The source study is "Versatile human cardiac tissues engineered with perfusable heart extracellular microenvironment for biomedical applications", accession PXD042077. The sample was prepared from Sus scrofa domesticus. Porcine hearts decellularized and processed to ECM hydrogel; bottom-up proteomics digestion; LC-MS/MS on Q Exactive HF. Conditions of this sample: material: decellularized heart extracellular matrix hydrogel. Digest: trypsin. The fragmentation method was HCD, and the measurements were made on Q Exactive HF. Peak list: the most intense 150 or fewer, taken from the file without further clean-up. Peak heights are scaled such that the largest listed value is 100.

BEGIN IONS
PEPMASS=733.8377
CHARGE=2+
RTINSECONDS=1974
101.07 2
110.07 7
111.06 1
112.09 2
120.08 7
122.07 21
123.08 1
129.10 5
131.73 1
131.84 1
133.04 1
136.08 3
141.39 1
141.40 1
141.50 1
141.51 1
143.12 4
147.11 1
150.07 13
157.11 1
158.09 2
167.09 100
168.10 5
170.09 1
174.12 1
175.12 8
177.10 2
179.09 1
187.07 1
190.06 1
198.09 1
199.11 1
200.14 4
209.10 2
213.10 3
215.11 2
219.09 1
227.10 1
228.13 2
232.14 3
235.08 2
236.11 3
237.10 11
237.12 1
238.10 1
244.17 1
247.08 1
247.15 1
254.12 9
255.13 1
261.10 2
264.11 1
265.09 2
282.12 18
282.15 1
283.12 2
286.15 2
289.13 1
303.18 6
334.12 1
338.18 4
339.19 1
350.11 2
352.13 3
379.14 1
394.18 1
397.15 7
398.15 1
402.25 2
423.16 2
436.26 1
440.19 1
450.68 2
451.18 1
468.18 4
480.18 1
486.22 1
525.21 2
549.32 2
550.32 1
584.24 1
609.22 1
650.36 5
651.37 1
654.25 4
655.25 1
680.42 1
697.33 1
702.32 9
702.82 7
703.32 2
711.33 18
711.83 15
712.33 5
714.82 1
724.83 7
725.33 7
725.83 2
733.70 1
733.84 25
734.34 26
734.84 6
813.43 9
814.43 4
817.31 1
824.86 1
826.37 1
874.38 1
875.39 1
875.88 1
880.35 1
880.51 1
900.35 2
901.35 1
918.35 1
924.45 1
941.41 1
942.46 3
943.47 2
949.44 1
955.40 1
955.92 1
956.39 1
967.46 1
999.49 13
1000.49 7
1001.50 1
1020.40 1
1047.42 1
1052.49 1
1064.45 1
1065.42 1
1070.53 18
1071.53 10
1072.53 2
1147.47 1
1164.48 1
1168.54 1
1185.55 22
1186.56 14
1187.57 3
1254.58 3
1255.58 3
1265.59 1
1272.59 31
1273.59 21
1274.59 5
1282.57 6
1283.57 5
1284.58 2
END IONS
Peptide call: H(cam)SDAGEYTFVAGR [tentative, 60%]; (cam)-HSDAGEYTFVAGR [speculative, 30%]
Fragment ions for the first candidate: 110.07 imm H, 112.09 imm R-NH3, 120.08 imm F, 136.08 imm Y, 157.11 y1-H2O, 158.09 y1-NH3, 167.09 a1, 168.10 a1 iso1, 175.12 y1, 187.07 internal DA, 215.11 y2-NH3, 228.13 internal VAG, 232.14 y2, 247.15 internal FV, 254.12 a2, 255.13 a2 iso1, 264.11 b2-H2O, 282.12 b2, 283.12 b2 iso1, 286.15 y3-NH3, 303.18 y3, 379.14 b3-H2O, 397.15 b3, 398.15 b3 iso1, 402.25 y4, 440.19 a4, 450.68 b8-H2O^2, 451.18 b8-H2O^2 iso1, 468.18 b4, 549.32 y5, 550.32 y5 iso1, 650.36 y6, 651.37 y6 iso1, 654.25 b6, 655.25 b6 iso1, 724.83 precursor-H2O^2, 725.33 precursor-H2O^2 iso1, 725.83 precursor-H2O^2 iso2, 733.84 precursor^2, 734.34 precursor^2 iso1, 734.84 precursor^2 iso2, 813.43 y7, 814.43 y7 iso1, 817.31 b7, 900.35 b8-H2O, 901.35 b8-H2O iso1, 924.45 y8-H2O, 942.46 y8, 943.47 y8 iso1, 999.49 y9, 1000.49 y9 iso1, 1001.50 y9 iso2, 1047.42 b9-H2O, 1065.42 b9, 1070.53 y10, 1071.53 y10 iso1, 1072.53 y10 iso2, 1185.55 y11, 1186.56 y11 iso1, 1187.57 y11 iso2, 1254.58 y12-H2O, 1255.58 y12-H2O iso1, 1272.59 y12, 1273.59 y12 iso1, 1274.59 y12 iso2